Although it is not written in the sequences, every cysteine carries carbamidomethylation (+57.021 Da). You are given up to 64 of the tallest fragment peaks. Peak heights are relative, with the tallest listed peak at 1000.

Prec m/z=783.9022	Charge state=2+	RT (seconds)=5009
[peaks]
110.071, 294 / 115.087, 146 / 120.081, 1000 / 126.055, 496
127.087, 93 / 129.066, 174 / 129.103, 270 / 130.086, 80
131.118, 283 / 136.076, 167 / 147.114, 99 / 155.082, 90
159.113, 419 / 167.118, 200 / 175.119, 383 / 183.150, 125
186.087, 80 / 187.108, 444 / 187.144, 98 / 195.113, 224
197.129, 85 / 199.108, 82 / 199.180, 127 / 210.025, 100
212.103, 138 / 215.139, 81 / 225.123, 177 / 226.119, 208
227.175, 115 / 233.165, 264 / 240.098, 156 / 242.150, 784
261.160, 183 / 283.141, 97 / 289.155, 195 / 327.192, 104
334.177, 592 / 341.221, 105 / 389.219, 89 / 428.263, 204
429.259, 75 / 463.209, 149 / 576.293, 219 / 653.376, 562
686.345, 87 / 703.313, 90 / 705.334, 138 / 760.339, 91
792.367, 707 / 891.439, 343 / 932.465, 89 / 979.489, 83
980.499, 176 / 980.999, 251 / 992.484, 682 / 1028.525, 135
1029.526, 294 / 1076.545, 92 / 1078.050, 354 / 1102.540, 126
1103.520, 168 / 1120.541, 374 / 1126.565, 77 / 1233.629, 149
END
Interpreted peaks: 175.119 = y(1), 463.209 = y(3), 576.293 = y(4), 705.334 = y(5), 792.367 = y(6), 891.439 = y(7), 992.484 = y(8), 1120.541 = y(9), 1233.629 = y(10), 187.108 = b(2), 334.177 = b(3), 1102.540 = y(9)-H2O, 1103.520 = y(9)-NH3, 159.113 = a(2), 233.165 = int FL-CO, 242.150 = int LQ, 261.160 = int FL, 389.219 = int FLQ, 120.081 = immonium F
First choice: SVFLQTVSELCQR, very strong
Mods: only the fixed ones
Elemental formula: C67H111N19O22S
Calculated mass: 1565.7872 Da
Bonds covered: 10 of 12
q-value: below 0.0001
Protein: RAP domain-containing protein (BN1205_031130, B9QN87)
Species: Toxoplasma gondii
Order not fixed by the main ion series: S1-V2, C11-Q12

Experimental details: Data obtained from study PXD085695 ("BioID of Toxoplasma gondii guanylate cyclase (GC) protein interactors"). The sample was obtained from Toxoplasma gondii RH. The study looks for proteins that interact with the Toxoplasma gondii guanylate cyclase (GC) complex using BioID proximity labeling. Tachyzoites expressing endogenously tagged GC-BirA-3HA and parental untagged tachyzoites were labeled with biotin, and biotinylated proteins were captured on streptavidin beads and identified by LC-MS/MS, with two biological replicates per line. enzyme=trypsin. Data were collected on Q Exactive.